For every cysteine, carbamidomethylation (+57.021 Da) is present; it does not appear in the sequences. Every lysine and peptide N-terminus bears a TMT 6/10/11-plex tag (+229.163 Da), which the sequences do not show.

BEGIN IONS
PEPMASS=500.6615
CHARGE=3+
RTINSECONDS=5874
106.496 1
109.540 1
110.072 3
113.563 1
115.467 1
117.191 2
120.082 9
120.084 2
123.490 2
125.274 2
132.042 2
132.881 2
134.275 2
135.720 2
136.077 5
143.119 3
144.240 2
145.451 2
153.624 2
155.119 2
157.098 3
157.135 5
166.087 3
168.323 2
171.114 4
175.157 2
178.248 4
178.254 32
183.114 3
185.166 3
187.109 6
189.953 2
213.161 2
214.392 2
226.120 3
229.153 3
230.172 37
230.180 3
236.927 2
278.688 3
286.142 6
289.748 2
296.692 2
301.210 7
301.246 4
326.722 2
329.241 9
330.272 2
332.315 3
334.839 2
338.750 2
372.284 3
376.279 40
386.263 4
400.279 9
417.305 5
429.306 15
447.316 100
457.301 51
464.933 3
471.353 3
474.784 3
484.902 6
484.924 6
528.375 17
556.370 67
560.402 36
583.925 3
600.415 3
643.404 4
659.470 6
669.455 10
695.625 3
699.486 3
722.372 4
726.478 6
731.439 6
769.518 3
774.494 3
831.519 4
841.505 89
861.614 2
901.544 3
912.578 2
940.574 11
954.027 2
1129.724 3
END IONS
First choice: VQVIGDVIAK, 0.99
Elemental formula: C63[13C]8H124N14[15N]2O18 | Theoretical neutral mass: 1498.9489 Da | Cleavages seen: 9 of 9 | Protein: Pyruvate kinase (Dhaf_2755, B8FWG8) | Protein's organism: Desulfitobacterium hafniense | Measured neutral mass: 1498.963 Da | Residues the ladder does not order: none
Fragment assignments: 143.12 -> IG-CO internal | 171.11 -> IG internal | 185.17 -> VI-CO internal | 213.16 -> VI internal | 230.17 -> tag ion | 286.14 -> IGD internal | 301.25 -> a1 | 329.24 -> b1 | 376.28 -> y1 | 429.31 -> a2 | 447.32 -> y2 | 457.30 -> b2 | 528.38 -> a3 | 556.37 -> b3 | 560.40 -> y3 | 659.47 -> y4 | 669.46 -> b4 | 726.48 -> b5 | 774.49 -> y5 | 831.52 -> y6 | 841.51 -> b6 | 912.58 -> a7 | 940.57 -> b7

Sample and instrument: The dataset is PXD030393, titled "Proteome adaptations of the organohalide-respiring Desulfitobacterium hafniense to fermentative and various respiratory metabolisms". Species: Desulfitobacterium hafniense DCB-2. The sample: strain: DCB-2; material: cells; extract: OFF-Gel peptide fraction; fraction: 04. Protein cleavage by trypsin. Spectra were recorded on Orbitrap Fusion Lumos using HCD fragmentation.